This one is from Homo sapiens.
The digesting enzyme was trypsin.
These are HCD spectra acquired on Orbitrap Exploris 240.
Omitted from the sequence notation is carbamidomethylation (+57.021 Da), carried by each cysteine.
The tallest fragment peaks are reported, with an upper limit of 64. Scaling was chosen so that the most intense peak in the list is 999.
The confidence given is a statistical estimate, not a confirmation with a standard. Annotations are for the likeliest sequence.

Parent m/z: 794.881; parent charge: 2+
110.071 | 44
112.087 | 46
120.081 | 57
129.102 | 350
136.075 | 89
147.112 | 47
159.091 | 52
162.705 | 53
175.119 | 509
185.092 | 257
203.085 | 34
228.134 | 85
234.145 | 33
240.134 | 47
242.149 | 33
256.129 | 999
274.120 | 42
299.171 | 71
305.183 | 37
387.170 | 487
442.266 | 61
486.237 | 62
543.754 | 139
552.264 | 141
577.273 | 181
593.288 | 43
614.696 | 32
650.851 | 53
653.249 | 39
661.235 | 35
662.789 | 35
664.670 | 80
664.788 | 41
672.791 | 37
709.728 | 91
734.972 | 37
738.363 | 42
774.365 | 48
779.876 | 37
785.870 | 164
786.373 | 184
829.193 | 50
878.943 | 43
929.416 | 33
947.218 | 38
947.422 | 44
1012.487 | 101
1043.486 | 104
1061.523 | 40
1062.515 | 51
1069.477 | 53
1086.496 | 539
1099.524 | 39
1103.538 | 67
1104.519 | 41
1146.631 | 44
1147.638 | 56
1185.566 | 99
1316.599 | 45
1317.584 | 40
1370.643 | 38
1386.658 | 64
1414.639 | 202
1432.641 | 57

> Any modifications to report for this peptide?
Yes. To report: acetylation on the N-terminus.

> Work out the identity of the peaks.
175.119: y1 +R
577.273: y4 +SWE
552.264: y9^2
738.363: y13^2
185.092: b2 +(ac)-AA
256.129: b3 +A
387.170: b4 +M
486.237: b5 +V
1012.487: b10
1099.524: b11 +S
1414.639: b13 +WE
1086.496: y9-NH3
543.754: y9-NH3^2
1185.566: y10-NH3
593.288: y10-NH3^2
1316.599: y11-NH3
1386.658: y12-H2O
228.134: a3
785.870: parent-H2O^2
786.373: parent-NH3^2
203.085: int(AM)
274.120: int(SW)
112.087: imm R-NH3
159.091: imm W

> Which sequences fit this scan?
1. (ac)-AAAMVPGRSESWER (secure)